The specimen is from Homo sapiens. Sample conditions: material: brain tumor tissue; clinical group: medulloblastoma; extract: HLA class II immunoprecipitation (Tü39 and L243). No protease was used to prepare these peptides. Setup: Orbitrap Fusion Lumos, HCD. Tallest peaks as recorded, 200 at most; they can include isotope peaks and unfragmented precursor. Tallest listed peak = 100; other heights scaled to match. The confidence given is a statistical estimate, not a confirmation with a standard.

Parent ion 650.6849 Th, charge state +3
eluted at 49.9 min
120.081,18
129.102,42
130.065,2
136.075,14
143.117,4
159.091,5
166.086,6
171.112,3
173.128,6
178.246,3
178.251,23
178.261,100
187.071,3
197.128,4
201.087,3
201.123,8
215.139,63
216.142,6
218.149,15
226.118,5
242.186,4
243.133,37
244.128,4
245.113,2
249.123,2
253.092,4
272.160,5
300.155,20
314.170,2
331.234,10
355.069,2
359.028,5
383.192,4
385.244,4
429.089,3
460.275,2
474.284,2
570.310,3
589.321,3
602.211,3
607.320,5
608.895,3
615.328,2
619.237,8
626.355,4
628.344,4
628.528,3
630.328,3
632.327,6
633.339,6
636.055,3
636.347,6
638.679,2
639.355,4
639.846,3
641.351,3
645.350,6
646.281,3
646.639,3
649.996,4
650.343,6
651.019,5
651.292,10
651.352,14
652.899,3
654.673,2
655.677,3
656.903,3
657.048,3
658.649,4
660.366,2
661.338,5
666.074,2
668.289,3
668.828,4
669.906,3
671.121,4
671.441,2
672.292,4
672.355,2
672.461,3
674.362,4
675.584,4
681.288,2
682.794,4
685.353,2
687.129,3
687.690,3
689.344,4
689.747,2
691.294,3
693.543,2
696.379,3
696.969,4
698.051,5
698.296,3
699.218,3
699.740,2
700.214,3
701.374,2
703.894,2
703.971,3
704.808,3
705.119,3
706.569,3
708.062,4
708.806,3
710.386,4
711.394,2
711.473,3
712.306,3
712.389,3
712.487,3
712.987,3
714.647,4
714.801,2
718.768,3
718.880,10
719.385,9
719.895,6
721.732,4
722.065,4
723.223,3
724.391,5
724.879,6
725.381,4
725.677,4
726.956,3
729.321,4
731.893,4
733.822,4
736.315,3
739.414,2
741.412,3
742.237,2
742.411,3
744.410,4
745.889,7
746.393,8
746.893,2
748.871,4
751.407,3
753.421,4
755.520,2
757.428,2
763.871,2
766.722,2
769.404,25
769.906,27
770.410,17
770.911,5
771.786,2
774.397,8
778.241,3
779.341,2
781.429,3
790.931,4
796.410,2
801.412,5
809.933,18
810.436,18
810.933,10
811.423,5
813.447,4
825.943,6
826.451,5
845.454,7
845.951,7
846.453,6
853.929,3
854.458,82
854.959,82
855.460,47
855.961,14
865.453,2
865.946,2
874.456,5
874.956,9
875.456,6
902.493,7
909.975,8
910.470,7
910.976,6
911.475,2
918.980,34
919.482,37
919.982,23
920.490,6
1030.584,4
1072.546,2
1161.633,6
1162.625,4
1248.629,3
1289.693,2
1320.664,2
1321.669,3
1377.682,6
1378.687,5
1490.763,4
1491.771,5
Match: LEGLTFQMKKNAEELKA
Match confidence: confident, 99%
Modifications: none
Chemical formula: C86H144N22O27S
Monoisotopic mass: 1949.0292 Da
Precursor mass error: +1.9 ppm
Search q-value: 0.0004
Protein: Apolipoprotein A-IV (APOA4, P06727)
Organism: Homo sapiens
Order not shown by the fragments: N11-A12, K16-A17
Peaks accounted for:
120.081	immonium F
143.117	internal GL-CO
171.112	internal GL
187.071	internal EG
201.087	internal AE
201.123	y2-NH3+
215.139	a2+
216.142	a2+ isotope
218.149	y2+
242.186	internal LK
243.133	b2+
249.123	internal TF
272.160	a3+
300.155	b3+
331.234	y3+
460.275	y4+
589.321	y5+
636.347	y11-H2O++
645.350	y11++
672.355	b12-H2O++
718.880	y12++
719.385	y12++ isotope
745.889	b13++
746.393	b13++ isotope
746.893	b13++ 2nd isotope
769.404	y13++
769.906	y13++ isotope
770.410	y13++ 2nd isotope
770.911	y13++ 3rd isotope
774.397	y7+
825.943	y14++
826.451	y14++ isotope
845.454	y15-H2O++
845.951	y15-H2O++ isotope
846.453	y15-H2O++ 2nd isotope
854.458	y15++
854.959	y15++ isotope
855.460	y15++ 2nd isotope
855.961	y15++ 3rd isotope
902.493	y8+
909.975	y16-H2O++
910.470	y16-H2O++ isotope
910.976	y16-H2O++ 2nd isotope
911.475	y16-H2O++ 3rd isotope
918.980	y16++
919.482	y16++ isotope
919.982	y16++ 2nd isotope
920.490	y16++ 3rd isotope
1030.584	y9+
1161.633	y10+
1289.693	y11+
1490.763	b13+
1491.771	b13+ isotope